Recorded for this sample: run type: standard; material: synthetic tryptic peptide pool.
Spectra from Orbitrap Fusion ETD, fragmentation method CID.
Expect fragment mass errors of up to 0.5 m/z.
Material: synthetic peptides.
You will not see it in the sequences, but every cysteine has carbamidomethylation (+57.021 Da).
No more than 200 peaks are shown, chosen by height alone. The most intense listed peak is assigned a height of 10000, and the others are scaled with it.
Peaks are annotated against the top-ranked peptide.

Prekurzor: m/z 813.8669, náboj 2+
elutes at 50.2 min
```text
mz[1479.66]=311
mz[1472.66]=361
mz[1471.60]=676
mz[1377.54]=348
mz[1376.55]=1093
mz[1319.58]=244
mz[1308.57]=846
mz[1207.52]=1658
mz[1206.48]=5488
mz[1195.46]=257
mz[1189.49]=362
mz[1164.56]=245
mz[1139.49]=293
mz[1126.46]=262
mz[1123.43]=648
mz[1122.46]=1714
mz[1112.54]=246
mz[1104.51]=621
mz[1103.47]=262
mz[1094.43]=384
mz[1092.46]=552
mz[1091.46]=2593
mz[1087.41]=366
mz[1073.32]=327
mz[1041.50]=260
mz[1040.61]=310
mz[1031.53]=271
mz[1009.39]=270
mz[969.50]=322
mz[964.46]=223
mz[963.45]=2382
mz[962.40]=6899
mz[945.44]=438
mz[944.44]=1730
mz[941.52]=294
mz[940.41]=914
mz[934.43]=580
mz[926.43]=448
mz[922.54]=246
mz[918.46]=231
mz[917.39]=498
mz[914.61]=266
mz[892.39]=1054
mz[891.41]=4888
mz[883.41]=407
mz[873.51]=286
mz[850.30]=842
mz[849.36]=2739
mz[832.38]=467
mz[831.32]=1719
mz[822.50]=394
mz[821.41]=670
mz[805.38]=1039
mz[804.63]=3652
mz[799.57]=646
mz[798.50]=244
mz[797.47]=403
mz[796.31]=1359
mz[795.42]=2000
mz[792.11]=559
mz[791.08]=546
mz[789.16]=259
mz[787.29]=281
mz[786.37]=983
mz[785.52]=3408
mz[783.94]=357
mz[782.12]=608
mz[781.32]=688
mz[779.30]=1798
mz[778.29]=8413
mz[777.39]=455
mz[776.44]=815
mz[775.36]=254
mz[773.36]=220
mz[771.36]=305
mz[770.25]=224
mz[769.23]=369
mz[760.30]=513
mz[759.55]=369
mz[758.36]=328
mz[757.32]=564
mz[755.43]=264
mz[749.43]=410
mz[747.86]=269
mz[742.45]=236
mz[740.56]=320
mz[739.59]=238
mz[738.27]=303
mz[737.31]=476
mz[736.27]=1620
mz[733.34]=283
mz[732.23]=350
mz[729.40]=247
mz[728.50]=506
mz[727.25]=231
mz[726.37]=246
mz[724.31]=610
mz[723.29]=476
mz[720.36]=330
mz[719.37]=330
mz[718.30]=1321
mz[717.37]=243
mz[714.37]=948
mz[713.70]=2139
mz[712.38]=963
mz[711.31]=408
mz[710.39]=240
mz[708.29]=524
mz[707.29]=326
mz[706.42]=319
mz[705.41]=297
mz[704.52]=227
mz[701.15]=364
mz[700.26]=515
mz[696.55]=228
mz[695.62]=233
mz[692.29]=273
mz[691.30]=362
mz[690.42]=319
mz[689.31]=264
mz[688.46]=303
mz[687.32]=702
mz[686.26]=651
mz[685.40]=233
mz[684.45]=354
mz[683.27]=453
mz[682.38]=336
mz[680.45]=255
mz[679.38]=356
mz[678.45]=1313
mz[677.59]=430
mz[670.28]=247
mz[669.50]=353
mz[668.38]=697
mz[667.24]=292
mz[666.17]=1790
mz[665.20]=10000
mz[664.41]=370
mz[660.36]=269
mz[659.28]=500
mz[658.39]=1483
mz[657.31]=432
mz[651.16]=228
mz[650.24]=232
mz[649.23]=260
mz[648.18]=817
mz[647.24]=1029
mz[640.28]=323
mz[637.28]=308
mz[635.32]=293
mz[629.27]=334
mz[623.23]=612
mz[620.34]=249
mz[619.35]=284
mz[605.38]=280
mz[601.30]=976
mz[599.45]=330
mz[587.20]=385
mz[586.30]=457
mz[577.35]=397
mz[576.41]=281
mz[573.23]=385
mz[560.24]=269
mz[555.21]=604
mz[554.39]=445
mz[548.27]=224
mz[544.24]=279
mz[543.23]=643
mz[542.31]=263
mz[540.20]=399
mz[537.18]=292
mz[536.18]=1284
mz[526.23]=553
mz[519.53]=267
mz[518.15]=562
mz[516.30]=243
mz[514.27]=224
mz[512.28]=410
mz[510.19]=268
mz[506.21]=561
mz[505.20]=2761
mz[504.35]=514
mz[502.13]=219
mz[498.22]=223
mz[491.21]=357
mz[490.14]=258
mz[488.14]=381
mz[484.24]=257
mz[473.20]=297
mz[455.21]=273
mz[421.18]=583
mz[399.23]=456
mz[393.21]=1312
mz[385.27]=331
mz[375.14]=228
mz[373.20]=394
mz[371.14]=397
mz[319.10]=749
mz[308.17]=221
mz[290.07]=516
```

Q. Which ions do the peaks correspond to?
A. 665.20 y4+ or b6+ | 778.29 y5+ | 962.40 y7+ | 1206.48 y9+ | 891.41 y6+ | 804.63 precursor-H2O++ | 505.20 y3+ | 849.36 b8+ | 1091.46 y8+ | 963.45 y7+ M+1 | 779.30 y5+ M+1 | 944.44 b9-H2O+ | 831.32 b8-H2O+ | 1122.46 b10+ | 1207.52 y9+ M+1 | 736.27 b7+ | 718.30 b7-H2O+ | 393.21 a4+ | 536.18 b5+ | 1376.55 y11+ | 892.39 y6+ M+1 | 647.24 b6-H2O+ or y4-H2O+ | 1308.57 b11+ | 850.30 b8+ M+1 | 319.10 y2+ | 1471.60 b12+ | 1123.43 b10+ M+1 | 1104.51 b10-H2O+ | 421.18 b4+ | 518.15 b5-H2O+ | 506.21 y3+ M+1 | 1092.46 y8+ M+1 | 290.07 b3-H2O+ | 760.30 y5-H2O+ | 737.31 b7+ M+1 | 832.38 b8-H2O+ M+1 | 945.44 b9-H2O+ M+1 | 1472.66 b12+ M+1 | 1377.54 y11+ M+1 | 719.37 b7-H2O+ M+1 | 537.18 b5+ M+1 | 1319.58 y10+ | 308.17 b3+

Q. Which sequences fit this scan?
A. YSGIDEALLCWYH [99%]

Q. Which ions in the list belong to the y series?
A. y2, y3, y5, y6, y7, y8, y9, y10 and y11.

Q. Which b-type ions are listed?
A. b3, b4, b5, b7, b8, b10, b11 and b12.